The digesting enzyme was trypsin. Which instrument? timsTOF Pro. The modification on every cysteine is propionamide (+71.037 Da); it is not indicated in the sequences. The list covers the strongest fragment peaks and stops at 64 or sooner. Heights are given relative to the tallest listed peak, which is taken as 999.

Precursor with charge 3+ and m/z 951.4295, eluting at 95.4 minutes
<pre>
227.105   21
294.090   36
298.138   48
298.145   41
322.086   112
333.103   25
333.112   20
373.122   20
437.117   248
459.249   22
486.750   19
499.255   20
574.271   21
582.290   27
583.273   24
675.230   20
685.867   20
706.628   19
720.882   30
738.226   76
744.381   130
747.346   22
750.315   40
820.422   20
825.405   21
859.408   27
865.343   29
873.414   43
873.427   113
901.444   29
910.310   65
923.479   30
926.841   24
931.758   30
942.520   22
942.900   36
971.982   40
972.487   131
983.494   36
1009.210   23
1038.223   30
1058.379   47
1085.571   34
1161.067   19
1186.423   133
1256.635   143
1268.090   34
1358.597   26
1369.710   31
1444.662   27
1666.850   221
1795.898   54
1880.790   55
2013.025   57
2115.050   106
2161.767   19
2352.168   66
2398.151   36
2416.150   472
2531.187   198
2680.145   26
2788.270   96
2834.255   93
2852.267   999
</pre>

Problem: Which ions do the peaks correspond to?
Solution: y3 at 459.249; y4 at 574.271; y6 at 744.381; y7 at 873.427; y8 at 972.487; y8(2+) at 486.750; y9 at 1085.571; y11 at 1256.635; y12 at 1369.710; y13(2+) at 720.882; y15 at 1666.850; y16 at 1795.898; y17(2+) at 971.982; y19 at 2115.050; y22 at 2416.150; y23 at 2531.187; b2 at 322.086; b3 at 437.117; b6 at 738.226; b8 at 910.310; b10 at 1186.423; b17 at 1880.790; y15-NH3(2+) at 825.405; y22-CH4SO at 2352.168; y22-H2O at 2398.151; a2 at 294.090; precursor at 2852.267; internal EP at 227.105; internal PEA at 298.138; internal PEALGN at 582.290

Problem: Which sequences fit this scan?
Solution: M[+15.9949]CDPGM[+15.9949]TAFEPEALGNLVEGLDFHR
Match confidence: 99%

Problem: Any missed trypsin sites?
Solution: Count: 0.

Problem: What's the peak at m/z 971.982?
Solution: m/z 971.982: y17(2+), the last 17 residues (FEPEALGNLVEGLDFHR), charge 2+.